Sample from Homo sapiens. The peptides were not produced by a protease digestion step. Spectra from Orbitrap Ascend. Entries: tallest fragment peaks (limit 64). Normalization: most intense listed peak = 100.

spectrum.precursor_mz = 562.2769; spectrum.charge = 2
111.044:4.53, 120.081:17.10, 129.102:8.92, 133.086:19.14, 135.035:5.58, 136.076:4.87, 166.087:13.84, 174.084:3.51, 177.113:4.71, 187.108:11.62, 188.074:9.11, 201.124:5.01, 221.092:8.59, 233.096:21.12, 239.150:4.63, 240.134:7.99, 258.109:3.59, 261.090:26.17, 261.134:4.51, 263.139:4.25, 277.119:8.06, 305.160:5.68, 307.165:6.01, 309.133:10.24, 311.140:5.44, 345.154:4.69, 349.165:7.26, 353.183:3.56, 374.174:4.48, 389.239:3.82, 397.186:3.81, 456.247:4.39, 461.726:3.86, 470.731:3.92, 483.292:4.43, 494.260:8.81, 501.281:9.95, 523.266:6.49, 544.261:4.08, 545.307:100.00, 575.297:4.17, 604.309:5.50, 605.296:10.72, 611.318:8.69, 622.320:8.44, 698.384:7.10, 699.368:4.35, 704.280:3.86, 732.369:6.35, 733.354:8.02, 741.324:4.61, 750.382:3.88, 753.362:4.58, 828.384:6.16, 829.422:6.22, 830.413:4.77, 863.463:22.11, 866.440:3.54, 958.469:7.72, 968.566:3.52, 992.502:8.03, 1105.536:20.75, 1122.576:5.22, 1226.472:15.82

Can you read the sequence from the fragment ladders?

With m/z 562.2769 and charge 2+, the precursor has a neutral mass of 1122.539 Da.

y fragments, read from the C-terminus, starting with one water and one proton (19.018):
y1 166.087: +147.069 = F
y 494.260: +328.173 = a gap of unknown composition
y 622.320: +128.060 = Q
y 750.382: +128.062 = Q
y 863.463: +113.081 = L/I
y 992.502: +129.039 = E
How far from the last y ion to MH+? 131.04 = M

b ions in order from the N-terminus, measured from a proton (1.007):
b2 261.090: +260.083 = a gap that fits E + M (order open)
b3 374.174: +113.084 = L/I
b 829.422: +455.248 = a gap of unknown composition
b 958.469: +129.047 = E
Delta (MH+ - H2O - last b): 147.07 = F

b 829.422 plus y 494.260 differs from the neutral mass plus two protons by 199.13 = a gap that fits A + K (order open)

Result: MELQQ[199.13 Da]EF, incomplete where a mass is shown. Each L may be isoleucine.

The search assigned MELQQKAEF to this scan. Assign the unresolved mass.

199.13 = KA (calculated 199.132)
Its calculated mass is 1122.538 Da, and the precursor gives 1122.539.

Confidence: confident
Ion assignments: 166.087 y1; 494.260 y4; 622.320 y5; 750.382 y6; 863.463 y7; 992.502 y8; 261.090 b2; 374.174 b3; 829.422 b7; 958.469 b8; 277.119 y2-H2O; 604.309 y5-H2O; 605.296 y5-NH3; 732.369 y6-H2O; 733.354 y6-NH3; 470.731 b8-H2O^2; 233.096 a2; 120.081 immonium F